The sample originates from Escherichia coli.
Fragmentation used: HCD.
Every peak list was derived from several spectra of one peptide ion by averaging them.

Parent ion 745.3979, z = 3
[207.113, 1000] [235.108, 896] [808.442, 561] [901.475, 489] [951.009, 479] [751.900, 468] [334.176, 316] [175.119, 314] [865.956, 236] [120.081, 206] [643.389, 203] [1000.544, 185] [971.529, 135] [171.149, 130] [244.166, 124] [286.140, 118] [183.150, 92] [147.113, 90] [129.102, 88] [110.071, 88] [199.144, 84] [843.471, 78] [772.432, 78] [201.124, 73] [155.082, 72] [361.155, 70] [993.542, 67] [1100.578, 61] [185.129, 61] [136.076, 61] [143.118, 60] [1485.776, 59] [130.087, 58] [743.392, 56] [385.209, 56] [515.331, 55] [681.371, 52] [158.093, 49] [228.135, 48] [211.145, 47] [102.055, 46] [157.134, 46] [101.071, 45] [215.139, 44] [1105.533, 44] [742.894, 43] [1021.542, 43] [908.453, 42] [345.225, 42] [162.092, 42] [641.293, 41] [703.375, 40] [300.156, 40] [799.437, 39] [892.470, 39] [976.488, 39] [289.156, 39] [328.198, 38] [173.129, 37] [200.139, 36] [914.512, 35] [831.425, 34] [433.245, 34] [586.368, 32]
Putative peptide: SFVVADIPGLIEGAAEGAGLGIR with a sodium ion in place of a proton (+21.982 Da); the site is not settled
Estimated probability: 99%
Protein match: GTPase ObgE/CgtA (obgE, P42641) | Position in protein: 208-230 | Taxon: Escherichia coli
Fragment annotation:
mz,ion
102.055,immonium E
120.081,immonium F
155.082,int(PG)
158.093,y1-NH3
171.149,int(VV-CO)
175.119,y1
183.150,int(IP-CO)
199.144,int(VV)
207.113,a2
211.145,int(IP)
228.135,int(GLG)
235.108,b2
286.140,int(VAD)
300.156,int(ADI)
328.198,y3-NH3
334.176,b3
345.225,y3
385.209,int(VVAD)
433.245,b4
515.331,y5
586.368,y6
643.389,y7
703.375,y15^2
742.894,y16-H2O^2
743.392,y16-NH3^2
751.900,y16^2
772.432,y8
799.437,y17-H2O^2
808.442,y17^2
843.471,y9
865.956,y18^2
892.470,y19-H2O^2
901.475,y19^2
914.512,y10
951.009,y20^2
971.529,y11
1000.544,y21^2
1105.533,y12-NH3
1485.776,y16-NH3